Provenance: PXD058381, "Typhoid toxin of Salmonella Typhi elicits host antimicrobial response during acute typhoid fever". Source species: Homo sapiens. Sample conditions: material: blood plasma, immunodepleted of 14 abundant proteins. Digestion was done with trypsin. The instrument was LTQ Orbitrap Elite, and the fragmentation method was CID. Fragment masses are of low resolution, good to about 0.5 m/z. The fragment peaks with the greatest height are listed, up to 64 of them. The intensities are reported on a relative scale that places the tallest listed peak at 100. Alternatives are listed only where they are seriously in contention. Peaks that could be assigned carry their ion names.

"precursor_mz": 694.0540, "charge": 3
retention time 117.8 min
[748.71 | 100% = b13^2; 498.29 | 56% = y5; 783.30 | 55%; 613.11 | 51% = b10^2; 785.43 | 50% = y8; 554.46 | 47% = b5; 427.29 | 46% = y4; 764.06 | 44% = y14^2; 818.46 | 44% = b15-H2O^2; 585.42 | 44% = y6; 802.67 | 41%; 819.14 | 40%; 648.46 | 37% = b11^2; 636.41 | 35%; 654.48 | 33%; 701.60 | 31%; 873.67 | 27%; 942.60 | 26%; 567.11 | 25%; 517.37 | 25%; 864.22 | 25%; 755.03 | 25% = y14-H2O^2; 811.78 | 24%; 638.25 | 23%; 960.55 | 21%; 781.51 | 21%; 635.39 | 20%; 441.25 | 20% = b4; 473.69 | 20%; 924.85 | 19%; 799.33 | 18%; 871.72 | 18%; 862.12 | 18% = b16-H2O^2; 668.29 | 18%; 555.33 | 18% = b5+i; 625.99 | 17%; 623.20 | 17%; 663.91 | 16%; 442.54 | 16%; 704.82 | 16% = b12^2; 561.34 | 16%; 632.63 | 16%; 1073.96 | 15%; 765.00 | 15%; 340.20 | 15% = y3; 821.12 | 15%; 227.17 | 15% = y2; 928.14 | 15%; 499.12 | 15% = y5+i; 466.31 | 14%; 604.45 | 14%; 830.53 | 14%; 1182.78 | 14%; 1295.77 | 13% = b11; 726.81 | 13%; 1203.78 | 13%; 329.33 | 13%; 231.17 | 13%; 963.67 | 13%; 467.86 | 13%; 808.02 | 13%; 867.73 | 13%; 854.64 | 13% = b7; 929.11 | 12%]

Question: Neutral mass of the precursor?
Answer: By the relation M = (m/z − 1.00728) × 3, M is 2079.140 Da.

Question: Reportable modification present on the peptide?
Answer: The answer is no.

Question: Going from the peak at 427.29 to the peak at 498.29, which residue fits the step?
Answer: Spacing 71.00 -> alanine (A), residue mass 71.04.

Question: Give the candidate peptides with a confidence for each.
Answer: ITLIINWLQEALSSASLAH
Reliability: 99%

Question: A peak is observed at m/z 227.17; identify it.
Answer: The peak at m/z 227.17 belongs to y2, i.e. the last 2 residues (AH), charge 1+.